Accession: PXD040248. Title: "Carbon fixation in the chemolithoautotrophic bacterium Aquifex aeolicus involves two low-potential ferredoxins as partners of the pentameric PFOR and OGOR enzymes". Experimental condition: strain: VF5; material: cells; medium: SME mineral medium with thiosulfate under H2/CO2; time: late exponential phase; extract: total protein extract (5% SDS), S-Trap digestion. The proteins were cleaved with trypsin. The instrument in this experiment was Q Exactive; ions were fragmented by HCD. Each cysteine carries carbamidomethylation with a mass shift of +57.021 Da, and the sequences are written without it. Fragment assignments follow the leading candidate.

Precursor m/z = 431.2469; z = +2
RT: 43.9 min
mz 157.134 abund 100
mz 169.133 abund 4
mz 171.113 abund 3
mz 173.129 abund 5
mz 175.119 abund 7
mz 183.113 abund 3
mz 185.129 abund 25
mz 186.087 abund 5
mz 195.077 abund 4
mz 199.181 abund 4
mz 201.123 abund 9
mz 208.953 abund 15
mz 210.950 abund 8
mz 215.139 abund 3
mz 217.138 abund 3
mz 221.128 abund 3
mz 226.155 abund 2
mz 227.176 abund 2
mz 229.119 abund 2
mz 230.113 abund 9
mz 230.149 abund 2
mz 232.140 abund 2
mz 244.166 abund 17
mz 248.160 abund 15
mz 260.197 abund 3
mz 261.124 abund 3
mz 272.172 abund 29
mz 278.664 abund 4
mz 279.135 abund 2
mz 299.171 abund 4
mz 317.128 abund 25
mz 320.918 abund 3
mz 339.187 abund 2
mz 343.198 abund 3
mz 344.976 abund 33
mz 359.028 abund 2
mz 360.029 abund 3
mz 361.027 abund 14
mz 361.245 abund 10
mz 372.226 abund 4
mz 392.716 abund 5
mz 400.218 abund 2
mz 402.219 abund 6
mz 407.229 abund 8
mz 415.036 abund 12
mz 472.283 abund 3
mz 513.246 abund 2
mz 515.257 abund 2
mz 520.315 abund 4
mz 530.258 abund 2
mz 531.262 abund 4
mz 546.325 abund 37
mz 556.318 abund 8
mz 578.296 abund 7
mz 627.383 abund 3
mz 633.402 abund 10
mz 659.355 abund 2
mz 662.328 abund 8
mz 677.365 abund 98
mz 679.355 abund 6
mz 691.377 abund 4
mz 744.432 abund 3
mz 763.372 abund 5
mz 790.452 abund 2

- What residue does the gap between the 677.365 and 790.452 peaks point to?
  The step is 113.087; leucine or isoleucine (L/I) has residue mass 113.084 and matches it.

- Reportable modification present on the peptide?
  No, there is none to report.

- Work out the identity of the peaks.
  y2+ +TK (248.160); y3+ +I (361.245); y5+ +GQ (546.325); y6+ +M (677.365); y6++ (339.187); y7+ +I (790.452); b2+ +AI (185.129); y2-H2O+ (230.149); y6-H2O+ (659.355); a2+ (157.134); internal-GQ (186.087); internal-IT (215.139); internal-GQI (299.171); internal-MGQ (317.128); internal-QIT (343.198); internal-GQIT (400.218)

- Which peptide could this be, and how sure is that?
  AIMGQITK
Match probability: 99%
Could also be: none

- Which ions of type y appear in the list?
  y2, y3, y5, y6 and y7.

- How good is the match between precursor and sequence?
  By calculation the m/z is 431.2468, which means an error of +0.3 ppm.

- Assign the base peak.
  For m/z 157.134, the assignment is a2+: the first 2 residues (AI), charge 1+, minus CO.

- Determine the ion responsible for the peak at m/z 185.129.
  The peak at m/z 185.129 is b2+: the first 2 residues (AI), charge 1+.